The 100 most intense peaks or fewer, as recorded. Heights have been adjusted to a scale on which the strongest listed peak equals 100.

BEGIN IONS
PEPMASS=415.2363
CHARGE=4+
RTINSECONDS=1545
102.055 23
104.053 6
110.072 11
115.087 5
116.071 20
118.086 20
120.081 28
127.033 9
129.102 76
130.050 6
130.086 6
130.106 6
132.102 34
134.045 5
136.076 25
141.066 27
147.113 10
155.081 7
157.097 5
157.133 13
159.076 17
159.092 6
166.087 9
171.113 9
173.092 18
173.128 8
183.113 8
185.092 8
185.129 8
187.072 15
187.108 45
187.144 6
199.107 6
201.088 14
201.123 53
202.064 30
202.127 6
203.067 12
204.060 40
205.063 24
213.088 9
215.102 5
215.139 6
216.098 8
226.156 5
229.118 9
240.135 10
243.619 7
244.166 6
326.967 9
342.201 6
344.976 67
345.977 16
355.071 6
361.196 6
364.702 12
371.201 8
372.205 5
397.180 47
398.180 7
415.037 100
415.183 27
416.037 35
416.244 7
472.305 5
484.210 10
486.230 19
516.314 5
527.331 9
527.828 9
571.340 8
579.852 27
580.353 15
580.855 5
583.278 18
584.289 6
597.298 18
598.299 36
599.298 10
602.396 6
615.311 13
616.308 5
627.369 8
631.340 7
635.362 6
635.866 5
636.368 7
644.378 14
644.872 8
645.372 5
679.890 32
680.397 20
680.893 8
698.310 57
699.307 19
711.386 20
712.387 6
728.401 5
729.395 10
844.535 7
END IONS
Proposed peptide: ADIAESQVNKLRVKS (0.99)
Explained intensity: 20%; Bonds covered: 8 of 14; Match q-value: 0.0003; Neutral mass: 1656.916 Da
Annotated peaks:
- imm(E), 102.055
- a2, 159.076
- b2, 187.072
- y6^3+, 244.166
- y8^2+, 472.305
- y9-H2O^2+, 527.331
- y9-NH3^2+, 527.828
- y10-NH3^2+, 571.340
- y10^2+, 579.852
- y10^2+ isotope, 580.353
- y10^2+ 2nd isotope, 580.855
- y5, 602.396
- y11-H2O^2+, 635.362
- y11-H2O^2+ isotope, 635.866
- y11-H2O^2+ 2nd isotope, 636.368
- y11^2+, 644.378
- y12^2+, 679.890
- y12^2+ isotope, 680.397
- b7-NH3, 698.310
- b7-NH3 isotope, 699.307
- y7, 844.535

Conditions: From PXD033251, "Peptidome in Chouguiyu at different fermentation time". The analysed material came from Siniperca chuatsi. Conditions of this sample: material: fermented fish (Chouguiyu); treatment: spontaneous fermentation; time: 8 days fermentation; extract: peptide extract (0.01 M HCl, ethanol deproteinised). No protease digestion was performed before the peptides were measured. Spectra were recorded on Q Exactive HF using HCD fragmentation.